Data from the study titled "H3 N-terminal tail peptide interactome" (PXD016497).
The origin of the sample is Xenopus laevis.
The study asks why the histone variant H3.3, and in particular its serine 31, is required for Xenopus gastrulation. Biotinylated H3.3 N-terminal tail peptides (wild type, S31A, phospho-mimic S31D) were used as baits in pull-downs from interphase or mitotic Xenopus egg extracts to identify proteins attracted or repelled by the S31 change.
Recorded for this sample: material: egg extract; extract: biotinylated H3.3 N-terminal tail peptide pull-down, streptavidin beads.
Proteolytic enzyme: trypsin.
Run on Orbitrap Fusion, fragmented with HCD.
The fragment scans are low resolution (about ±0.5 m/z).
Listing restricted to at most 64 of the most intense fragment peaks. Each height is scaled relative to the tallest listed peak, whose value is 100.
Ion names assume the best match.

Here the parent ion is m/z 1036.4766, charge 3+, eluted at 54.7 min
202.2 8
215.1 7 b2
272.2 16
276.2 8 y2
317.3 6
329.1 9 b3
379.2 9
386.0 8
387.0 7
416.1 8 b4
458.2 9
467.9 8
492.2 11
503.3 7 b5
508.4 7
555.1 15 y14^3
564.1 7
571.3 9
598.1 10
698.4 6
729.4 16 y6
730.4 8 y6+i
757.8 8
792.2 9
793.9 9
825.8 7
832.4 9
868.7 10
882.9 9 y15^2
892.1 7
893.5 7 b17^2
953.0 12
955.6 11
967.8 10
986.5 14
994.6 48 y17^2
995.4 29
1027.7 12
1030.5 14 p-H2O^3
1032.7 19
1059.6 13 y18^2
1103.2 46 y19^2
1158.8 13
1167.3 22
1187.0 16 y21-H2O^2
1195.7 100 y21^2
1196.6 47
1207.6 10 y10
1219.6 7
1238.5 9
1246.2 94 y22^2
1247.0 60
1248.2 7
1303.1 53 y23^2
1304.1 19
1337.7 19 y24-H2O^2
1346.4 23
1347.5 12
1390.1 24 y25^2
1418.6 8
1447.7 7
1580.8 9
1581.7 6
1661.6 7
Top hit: VDNSSLTGESEPQTRSPDFTN(deam)DNPLETR (0.40) or VDNSSLTGESEPQ(deam)TRSPDFTNDNPLETR (0.20) or VDNSSLTGESEPQTRSPDFTNDN(deam)PLETR (0.15) or VDNSSLTGESEPQTRSPDFTNDNPLETR selected as M+1 (0.05) or something unlisted (0.20)
Neutral mass: 3106.408 Da